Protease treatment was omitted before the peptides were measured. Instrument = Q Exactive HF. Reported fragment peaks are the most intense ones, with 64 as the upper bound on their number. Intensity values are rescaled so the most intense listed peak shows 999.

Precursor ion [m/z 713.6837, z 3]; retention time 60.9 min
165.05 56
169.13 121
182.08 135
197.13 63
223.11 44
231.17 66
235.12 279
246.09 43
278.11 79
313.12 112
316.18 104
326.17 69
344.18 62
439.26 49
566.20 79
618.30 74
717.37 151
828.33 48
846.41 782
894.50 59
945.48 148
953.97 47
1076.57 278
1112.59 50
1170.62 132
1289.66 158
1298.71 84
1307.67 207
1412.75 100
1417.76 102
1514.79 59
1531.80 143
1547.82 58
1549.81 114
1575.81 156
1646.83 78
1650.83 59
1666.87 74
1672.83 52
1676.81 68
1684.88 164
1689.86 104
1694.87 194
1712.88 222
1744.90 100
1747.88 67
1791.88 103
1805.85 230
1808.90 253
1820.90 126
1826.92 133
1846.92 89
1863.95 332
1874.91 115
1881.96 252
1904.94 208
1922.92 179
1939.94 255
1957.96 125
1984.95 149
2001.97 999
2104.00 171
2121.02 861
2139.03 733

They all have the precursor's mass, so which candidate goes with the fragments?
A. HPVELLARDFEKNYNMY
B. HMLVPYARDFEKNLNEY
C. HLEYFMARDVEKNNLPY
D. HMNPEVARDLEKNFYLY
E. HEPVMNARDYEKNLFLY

A - HPVELLARDFEKNYNMY. Matched b and y ions by option: 11 for A, 3 for B, 3 for C, 3 for D and 4 for E.

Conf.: confident, 99%
Marked peaks:
| m/z | ion |
|---|---|
| 182.08 | y1 |
| 235.12 | b2 |
| 313.12 | y2 |
| 316.18 | b3-H2O |
| 326.17 | PVE internal |
| 439.26 | PVEL internal |
| 1289.66 | b11-H2O |
| 1307.67 | b11 |
| 1417.76 | b12-H2O |
| 1531.80 | b13-H2O |
| 1549.81 | b13 |
| 1676.81 | y13 |
| 1684.88 | a14 |
| 1694.87 | b14-H2O |
| 1712.88 | b14 |
| 1805.85 | y14 |
| 1808.90 | b15-H2O |
| 1826.92 | b15 |
| 1939.94 | b16-H2O |
| 1957.96 | b16 |
| 1984.95 | y16-NH3 |
| 2001.97 | y16 |
| 2139.03 | p |